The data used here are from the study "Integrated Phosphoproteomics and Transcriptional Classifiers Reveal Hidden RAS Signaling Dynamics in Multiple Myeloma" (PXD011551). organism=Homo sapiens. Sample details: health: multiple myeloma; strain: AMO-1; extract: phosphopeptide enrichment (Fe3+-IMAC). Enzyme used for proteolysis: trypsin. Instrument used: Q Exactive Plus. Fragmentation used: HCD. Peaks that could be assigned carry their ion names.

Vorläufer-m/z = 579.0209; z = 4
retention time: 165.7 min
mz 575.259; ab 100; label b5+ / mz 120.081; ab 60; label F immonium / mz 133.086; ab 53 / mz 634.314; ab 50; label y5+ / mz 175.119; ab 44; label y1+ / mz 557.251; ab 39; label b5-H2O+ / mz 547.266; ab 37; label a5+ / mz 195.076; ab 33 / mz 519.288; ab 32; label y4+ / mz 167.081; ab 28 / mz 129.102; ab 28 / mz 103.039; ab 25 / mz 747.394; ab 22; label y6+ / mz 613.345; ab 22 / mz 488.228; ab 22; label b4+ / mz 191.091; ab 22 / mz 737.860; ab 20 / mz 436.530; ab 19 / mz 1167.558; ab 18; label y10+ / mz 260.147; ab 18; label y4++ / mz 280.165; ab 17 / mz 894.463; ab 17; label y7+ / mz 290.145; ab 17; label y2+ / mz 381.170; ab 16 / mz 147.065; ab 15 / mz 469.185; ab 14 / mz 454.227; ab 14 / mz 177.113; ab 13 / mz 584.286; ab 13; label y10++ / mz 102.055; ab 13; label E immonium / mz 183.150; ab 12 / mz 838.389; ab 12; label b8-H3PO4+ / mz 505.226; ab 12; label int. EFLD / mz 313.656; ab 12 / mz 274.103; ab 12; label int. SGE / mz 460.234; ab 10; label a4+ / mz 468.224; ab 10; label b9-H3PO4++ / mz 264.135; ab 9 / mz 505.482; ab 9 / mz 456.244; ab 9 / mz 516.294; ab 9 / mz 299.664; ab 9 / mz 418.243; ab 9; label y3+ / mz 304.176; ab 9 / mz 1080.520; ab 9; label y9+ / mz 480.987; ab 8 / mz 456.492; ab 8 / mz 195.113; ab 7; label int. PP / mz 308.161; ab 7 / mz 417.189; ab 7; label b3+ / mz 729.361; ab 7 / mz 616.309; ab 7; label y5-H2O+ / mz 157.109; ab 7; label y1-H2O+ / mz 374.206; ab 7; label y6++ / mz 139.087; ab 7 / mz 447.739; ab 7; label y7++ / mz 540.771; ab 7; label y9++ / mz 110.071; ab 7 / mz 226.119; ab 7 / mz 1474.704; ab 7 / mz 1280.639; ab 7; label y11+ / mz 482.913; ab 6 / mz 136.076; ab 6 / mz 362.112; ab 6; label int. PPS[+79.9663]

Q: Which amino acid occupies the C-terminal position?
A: Residue: arginine (R).

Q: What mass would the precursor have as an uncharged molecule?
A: 2312.054 Da = 4 × (m/z − 1.00728).

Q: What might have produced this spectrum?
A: REMASPPS[+79.9663]PLSGEFLDTKDR [probable]

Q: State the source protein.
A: Leukocyte immunoglobulin-like receptor subfamily B member 1 (LILRB1, Q8NHL6), residues 572 to 591; the same sequence is also encoded elsewhere (other genes: 1).

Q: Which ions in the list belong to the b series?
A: b3, b4 and b5.